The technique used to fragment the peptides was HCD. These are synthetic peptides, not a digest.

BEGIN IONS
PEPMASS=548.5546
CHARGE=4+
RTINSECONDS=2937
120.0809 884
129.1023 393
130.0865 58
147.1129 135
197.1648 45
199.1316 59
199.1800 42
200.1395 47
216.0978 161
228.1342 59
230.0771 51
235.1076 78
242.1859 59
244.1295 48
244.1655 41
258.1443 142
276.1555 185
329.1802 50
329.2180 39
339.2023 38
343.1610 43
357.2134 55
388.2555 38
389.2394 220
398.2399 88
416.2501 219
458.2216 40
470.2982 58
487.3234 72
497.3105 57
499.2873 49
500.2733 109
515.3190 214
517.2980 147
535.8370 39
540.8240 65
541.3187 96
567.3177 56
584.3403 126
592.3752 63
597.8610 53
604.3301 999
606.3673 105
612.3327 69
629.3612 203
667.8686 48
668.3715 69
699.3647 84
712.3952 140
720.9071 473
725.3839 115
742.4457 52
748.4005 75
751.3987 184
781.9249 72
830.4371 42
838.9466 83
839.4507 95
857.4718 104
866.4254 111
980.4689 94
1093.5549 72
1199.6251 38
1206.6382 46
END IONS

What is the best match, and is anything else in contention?
1. KISSVNLDKLINDFSQIEK, probability 0.99

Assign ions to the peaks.
120.0809 is F immonium, 129.1023 is y1-H2O, 130.0865 is y1-NH3, 147.1129 is y1, 200.1395 is int NL-CO, 216.0978 is int SQ, 228.1342 is int NL, 230.0771 is int ND, 235.1076 is int FS, 242.1859 is b2, 244.1295 is int DK, 258.1443 is y2-H2O, 276.1555 is y2, 329.1802 is int SQI, 329.2180 is b3, 343.1610 is int NLD, 357.2134 is int LDK, 388.2555 is a4, 389.2394 is y3, 398.2399 is b4-H2O, 416.2501 is b4, 458.2216 is int SQIE, 470.2982 is int LDKL, 487.3234 is a5, 497.3105 is b5-H2O, 499.2873 is y4-H2O, 500.2733 is y4-NH3, 515.3190 is b5, 517.2980 is y4, 540.8240 is b10-H2O++, 541.3187 is b10-NH3++, 597.8610 is b11-NH3++, 604.3301 is y5, 606.3673 is b11++, 612.3327 is b6-NH3, 629.3612 is b6, 667.8686 is y11++, 668.3715 is y11++ isotope, 712.3952 is b13-NH3++, 720.9071 is b13++, 725.3839 is y12++, 742.4457 is b7, 751.3987 is y6, 781.9249 is y13++, 830.4371 is y14-NH3++, 838.9466 is y14++, 839.4507 is y14++ isotope, 857.4718 is b8, 866.4254 is y7, 980.4689 is y8, 1093.5549 is y9, 1206.6382 is y10

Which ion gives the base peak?
For m/z 604.3301, the assignment is y5: the last 5 residues (SQIEK), charge 1+.

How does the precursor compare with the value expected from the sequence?
theoretical_mz=548.5547; error=-0.1 ppm.